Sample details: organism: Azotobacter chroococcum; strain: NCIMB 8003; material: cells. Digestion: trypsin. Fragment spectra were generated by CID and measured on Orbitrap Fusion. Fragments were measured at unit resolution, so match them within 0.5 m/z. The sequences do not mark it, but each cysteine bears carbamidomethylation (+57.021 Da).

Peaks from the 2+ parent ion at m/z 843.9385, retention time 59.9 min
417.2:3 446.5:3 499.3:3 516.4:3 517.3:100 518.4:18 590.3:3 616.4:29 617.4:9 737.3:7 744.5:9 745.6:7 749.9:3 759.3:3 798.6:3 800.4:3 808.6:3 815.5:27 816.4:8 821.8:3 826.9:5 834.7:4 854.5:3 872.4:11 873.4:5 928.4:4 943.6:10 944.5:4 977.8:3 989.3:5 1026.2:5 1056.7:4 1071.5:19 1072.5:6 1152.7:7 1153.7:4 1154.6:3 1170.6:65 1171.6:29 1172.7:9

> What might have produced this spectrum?
GMEVVDQIAQVPTGSR
ID confidence: almost certain

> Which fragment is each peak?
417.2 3 b4
446.5 3 n/a
499.3 3 y5-18
516.4 3 n/a
517.3 100 y5
518.4 18 y5 M+1
590.3 3 n/a
616.4 29 y6
617.4 9 y6 M+1
737.3 7 n/a
744.5 9 y7
745.6 7 n/a
749.9 3 y14(2+)
759.3 3 b7
798.6 3 n/a
800.4 3 n/a
808.6 3 n/a
815.5 27 y8
816.4 8 y8 M+1
821.8 3 n/a
826.9 5 n/a
834.7 4 n/a
854.5 3 b8-18
872.4 11 b8
873.4 5 b8 M+1
928.4 4 n/a
943.6 10 b9
944.5 4 b9 M+1
977.8 3 n/a
989.3 5 n/a
1026.2 5 n/a
1056.7 4 y10
1071.5 19 b10
1072.5 6 b10 M+1
1152.7 7 b11-18
1153.7 4 b11-18 M+1
1154.6 3 n/a
1170.6 65 b11
1171.6 29 y11
1172.7 9 y11 M+1

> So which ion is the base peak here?
The peak at m/z 517.3 is y5: the last 5 residues (PTGSR), charge 1+.

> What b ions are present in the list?
b4, b7, b8, b9, b10 and b11.

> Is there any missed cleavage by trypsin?
No.